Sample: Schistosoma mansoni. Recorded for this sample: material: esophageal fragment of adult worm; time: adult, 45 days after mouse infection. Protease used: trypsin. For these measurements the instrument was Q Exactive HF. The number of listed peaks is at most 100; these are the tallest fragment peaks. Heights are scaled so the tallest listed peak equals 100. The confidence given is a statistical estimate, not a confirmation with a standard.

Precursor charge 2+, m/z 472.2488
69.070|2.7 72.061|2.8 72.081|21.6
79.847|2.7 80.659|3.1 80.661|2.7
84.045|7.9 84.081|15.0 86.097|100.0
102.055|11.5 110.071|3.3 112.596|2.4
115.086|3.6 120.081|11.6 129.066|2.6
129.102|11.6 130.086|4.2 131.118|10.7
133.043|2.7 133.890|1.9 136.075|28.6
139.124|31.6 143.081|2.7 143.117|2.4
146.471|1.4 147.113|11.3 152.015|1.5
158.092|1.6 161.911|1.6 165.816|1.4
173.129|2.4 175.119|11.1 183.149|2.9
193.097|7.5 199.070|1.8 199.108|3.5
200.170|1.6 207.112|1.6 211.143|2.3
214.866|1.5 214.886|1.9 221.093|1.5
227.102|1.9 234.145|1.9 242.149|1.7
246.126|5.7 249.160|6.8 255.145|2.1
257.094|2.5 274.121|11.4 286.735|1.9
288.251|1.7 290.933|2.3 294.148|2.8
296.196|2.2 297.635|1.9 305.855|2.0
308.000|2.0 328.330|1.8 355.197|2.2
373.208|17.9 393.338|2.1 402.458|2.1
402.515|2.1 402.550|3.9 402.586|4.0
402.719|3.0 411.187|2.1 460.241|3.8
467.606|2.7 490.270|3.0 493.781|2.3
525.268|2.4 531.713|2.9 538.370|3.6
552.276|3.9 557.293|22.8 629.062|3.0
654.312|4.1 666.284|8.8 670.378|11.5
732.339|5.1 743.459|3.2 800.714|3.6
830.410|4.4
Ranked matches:
#1 IC[Carbamidomethyl]LPSPEK (99%)
Matched intensity: 46%
Bond coverage: 6 of 7
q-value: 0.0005
Taxon: Schistosoma mansoni
Order taken from the database: P6-E7
Annotation:
m/z 86.10: immonium L/I
m/z 557.29: y5
m/z 373.21: y3
m/z 84.08: immonium K-NH3
m/z 129.10: y1-H2O
m/z 102.06: immonium E
m/z 670.38: y6
m/z 274.12: b2
m/z 147.11: y1
m/z 84.05: immonium E-H2O
m/z 246.13: a2
m/z 830.41: y7
m/z 130.09: y1-NH3
m/z 460.24: y4
m/z 133.04: immonium C(cam)
m/z 355.20: y3-H2O
m/z 411.19: int. PSPE